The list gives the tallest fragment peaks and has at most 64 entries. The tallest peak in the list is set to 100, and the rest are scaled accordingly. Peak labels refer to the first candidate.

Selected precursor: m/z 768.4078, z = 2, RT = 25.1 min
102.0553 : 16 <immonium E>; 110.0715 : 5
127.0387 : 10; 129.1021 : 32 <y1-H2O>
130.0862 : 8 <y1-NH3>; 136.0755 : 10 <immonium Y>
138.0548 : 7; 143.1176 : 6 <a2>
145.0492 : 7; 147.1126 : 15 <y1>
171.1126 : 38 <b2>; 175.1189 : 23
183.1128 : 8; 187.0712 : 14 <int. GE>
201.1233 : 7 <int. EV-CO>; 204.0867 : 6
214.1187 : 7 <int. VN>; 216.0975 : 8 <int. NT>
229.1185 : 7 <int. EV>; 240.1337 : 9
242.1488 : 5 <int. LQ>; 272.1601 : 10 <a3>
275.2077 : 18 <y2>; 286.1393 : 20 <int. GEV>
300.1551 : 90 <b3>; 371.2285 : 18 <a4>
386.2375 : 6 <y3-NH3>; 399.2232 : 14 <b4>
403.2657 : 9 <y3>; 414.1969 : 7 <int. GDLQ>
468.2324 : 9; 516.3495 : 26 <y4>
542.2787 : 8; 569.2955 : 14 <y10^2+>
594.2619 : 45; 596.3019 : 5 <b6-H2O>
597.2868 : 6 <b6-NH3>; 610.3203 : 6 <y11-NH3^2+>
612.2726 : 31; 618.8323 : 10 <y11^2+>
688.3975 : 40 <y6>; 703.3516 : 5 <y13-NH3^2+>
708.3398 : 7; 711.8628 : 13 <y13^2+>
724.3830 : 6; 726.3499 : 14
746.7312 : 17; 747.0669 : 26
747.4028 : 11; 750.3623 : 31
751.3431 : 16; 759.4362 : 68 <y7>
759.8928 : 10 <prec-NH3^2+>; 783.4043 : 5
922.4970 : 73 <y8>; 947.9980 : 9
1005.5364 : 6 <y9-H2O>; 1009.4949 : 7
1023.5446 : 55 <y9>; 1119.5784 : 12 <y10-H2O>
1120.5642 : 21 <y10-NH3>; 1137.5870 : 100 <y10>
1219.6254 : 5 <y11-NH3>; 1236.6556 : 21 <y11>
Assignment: LGEVNTYAGDLQKK
Probability: 0.99
Also possible: none
Molecular formula: C67H110N18O23 | Precursor mass error: +1.3 ppm | Matched intensity: 73% | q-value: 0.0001 | Protein: Apolipoprotein A-IV (APOA4, P06727) | Location: 66-79

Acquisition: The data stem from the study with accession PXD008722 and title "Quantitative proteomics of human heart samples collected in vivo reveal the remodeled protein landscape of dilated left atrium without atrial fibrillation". The sample was sourced from Homo sapiens. Conditions of this sample: material: right atrium biopsy; clinical group: mitral valve regurgitation; fraction: 8. The proteins were cleaved with trypsin. For these measurements the instrument was Q Exactive and fragmentation was done by HCD.